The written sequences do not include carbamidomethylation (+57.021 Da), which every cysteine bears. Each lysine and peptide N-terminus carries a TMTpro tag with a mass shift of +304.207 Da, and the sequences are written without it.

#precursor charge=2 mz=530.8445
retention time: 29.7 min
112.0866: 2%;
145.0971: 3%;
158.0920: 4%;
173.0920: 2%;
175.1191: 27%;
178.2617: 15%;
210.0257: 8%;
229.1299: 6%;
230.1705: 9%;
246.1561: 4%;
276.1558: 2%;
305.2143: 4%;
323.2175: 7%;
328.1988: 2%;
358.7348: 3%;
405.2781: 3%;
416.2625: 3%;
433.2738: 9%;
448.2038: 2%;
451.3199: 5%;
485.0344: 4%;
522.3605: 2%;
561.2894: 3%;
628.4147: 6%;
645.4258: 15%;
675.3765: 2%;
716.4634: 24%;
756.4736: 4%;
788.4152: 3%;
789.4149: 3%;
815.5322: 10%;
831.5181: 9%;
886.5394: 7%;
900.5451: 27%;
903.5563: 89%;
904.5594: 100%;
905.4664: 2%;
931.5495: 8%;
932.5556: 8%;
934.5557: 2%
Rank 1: QVIAVAR
Certainty: fairly confident
Runners-up: none
Bonds covered: 5 of 6
Explained peaks: 175.12 -> y1+ | 716.46 -> b4+ | 645.43 -> b3+ | 815.53 -> b5+ | 433.27 -> b1+ | 229.13 -> y2-NH3+ | 628.41 -> y6+ | 305.21 -> whole tag | 158.09 -> y1-NH3+ | 246.16 -> y2+ | 416.26 -> y4+ | 405.28 -> a1+ | 328.20 -> y3-NH3+ | 112.09 -> R-NH3 immonium

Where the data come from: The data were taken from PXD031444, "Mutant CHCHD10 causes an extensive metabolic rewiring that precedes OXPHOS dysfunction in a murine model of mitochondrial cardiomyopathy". Species: Mus musculus. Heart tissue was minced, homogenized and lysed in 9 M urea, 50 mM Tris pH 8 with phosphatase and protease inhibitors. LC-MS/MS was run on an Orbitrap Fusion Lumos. Sample details: material: heart. Digest: trypsin. The instrument in this experiment was Orbitrap Fusion Lumos; ions were fragmented by HCD.